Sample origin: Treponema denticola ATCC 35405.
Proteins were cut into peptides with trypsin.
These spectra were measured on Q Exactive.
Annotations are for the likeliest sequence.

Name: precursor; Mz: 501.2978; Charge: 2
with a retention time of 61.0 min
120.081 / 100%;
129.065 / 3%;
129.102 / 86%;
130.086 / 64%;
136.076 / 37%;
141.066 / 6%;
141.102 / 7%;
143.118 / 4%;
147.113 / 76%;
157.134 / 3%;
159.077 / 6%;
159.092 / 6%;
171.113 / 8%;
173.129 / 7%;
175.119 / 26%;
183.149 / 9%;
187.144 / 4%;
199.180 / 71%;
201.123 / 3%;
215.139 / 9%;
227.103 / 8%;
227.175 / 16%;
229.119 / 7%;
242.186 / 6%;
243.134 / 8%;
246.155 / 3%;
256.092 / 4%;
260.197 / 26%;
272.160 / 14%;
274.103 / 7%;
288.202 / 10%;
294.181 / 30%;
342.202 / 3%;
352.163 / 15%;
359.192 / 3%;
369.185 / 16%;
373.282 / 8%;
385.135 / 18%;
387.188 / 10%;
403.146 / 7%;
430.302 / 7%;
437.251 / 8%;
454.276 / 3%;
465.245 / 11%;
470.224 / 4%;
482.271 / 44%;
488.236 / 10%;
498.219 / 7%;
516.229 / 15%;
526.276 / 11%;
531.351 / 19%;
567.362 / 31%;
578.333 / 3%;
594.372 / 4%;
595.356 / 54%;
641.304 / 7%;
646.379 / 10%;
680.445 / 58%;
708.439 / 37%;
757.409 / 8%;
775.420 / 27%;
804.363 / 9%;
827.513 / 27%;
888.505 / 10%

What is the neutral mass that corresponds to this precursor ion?
By the relation M = (m/z − 1.00728) × 2, M is 1000.581 Da.

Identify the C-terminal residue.
That is lysine (K).

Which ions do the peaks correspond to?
[(147.113, "y1"), (260.197, "y2"), (373.282, "y3"), (430.302, "y4"), (531.351, "y5"), (646.379, "y6"), (775.420, "y7"), (888.505, "y8"), (227.175, "b2"), (129.102, "y1-H2O"), (130.086, "y1-NH3"), (242.186, "y2-H2O"), (757.409, "y7-H2O"), (199.180, "a2"), (256.092, "internal DTG-H2O"), (272.160, "internal TGL"), (274.103, "internal DTG"), (387.188, "internal DTGL"), (403.146, "internal EDTG")]

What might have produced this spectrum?
* LLEDTGLLK (confidence 99%)

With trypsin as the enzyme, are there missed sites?
Count: 0.

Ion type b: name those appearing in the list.
b2.